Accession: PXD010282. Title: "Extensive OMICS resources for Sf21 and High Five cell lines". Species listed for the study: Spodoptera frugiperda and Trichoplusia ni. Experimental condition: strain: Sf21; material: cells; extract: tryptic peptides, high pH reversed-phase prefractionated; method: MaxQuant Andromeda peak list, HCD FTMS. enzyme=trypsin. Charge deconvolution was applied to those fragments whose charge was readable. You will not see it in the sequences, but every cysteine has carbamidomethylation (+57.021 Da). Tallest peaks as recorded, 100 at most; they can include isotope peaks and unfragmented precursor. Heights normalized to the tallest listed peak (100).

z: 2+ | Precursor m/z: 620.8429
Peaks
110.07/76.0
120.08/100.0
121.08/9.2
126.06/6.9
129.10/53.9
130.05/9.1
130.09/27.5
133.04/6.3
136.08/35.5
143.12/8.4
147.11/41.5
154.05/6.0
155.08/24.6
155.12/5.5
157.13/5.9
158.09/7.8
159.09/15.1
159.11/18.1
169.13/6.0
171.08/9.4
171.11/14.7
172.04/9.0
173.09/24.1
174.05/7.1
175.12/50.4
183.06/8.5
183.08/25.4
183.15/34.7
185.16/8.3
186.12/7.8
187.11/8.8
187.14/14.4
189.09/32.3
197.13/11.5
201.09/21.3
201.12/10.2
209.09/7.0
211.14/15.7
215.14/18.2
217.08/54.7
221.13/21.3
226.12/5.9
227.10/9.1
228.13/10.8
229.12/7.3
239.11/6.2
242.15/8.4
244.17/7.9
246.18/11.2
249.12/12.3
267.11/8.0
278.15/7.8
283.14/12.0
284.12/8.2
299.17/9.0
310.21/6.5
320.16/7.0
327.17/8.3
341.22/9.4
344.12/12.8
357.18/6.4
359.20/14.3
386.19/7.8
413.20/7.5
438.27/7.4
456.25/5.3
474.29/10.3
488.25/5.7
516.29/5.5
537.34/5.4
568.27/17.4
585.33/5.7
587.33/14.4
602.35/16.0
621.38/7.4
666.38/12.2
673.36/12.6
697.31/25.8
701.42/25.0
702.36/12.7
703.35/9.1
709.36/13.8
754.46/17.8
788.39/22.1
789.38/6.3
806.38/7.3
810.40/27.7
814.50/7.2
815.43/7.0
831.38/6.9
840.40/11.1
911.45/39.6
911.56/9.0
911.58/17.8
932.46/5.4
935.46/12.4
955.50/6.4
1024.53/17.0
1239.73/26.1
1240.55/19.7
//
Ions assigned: 129.10 y1-H2O, 147.11 y1, 130.09 y1-NH3, 183.08 b2-H2O, 701.42 y6, 173.09 a2, 201.09 b2, 602.35 y5, 246.18 y2, 474.29 y4, 911.56 y8, 814.50 y7, 585.33 y5-NH3
Peptide matches:
* EAEPIVQVEVK, probability 0.90
Mods: none
Formula: C55H93N13O19
Theoretical neutral mass: 1239.6711 Da
Precursor mass error: +0.1 ppm
Matched intensity: 18%
Backbone bonds with an ion: 8 of 10